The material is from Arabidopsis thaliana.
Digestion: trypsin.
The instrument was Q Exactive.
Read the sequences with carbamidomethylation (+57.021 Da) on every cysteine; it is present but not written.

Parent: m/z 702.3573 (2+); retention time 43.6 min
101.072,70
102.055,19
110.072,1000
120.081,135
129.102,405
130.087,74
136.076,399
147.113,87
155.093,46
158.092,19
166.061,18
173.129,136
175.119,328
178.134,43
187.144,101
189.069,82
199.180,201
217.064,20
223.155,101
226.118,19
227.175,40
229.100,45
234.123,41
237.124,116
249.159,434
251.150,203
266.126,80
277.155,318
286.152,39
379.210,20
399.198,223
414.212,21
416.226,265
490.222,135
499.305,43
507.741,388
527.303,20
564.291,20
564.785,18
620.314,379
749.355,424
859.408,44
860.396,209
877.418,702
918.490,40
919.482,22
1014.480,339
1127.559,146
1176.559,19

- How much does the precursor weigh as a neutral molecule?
  By the relation M = (m/z − 1.00728) × 2, M is 1402.700 Da.

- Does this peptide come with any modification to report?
  No reportable modification.

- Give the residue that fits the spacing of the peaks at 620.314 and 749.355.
  Gap: 129.041 | Match: glutamate (E) | Residue mass: 129.043

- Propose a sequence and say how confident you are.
  IYLHQEGFPGSR, almost certain

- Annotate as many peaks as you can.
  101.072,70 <Q immonium>
102.055,19 <E immonium>
110.072,1000 <H immonium>
120.081,135 <F immonium>
129.102,405 <?>
130.087,74 <?>
136.076,399 <Y immonium>
147.113,87 <?>
155.093,46 <?>
158.092,19 <y1-NH3>
166.061,18 <?>
173.129,136 <?>
175.119,328 <y1>
178.134,43 <?>
187.144,101 <?>
189.069,82 <?>
199.180,201 <?>
217.064,20 <?>
223.155,101 <int. LH-CO>
226.118,19 <?>
227.175,40 <?>
229.100,45 <?>
234.123,41 <?>
237.124,116 <?>
249.159,434 <a2>
251.150,203 <int. LH>
266.126,80 <int. HQ>
277.155,318 <b2>
286.152,39 <?>
379.210,20 <int. LHQ>
399.198,223 <y4-NH3>
414.212,21 <int. YLH>
416.226,265 <y4>
490.222,135 <?>
499.305,43 <a4>
507.741,388 <y9²⁺>
527.303,20 <b4>
564.291,20 <y10²⁺>
564.785,18 <?>
620.314,379 <y6>
749.355,424 <y7>
859.408,44 <y8-H2O>
860.396,209 <y8-NH3>
877.418,702 <y8>
918.490,40 <?>
919.482,22 <?>
1014.480,339 <y9>
1127.559,146 <y10>
1176.559,19 <?>

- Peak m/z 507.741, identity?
  Ion: y9²⁺. m/z: 507.741. Corresponds to the last 9 residues (HQEGFPGSR), charge 2+.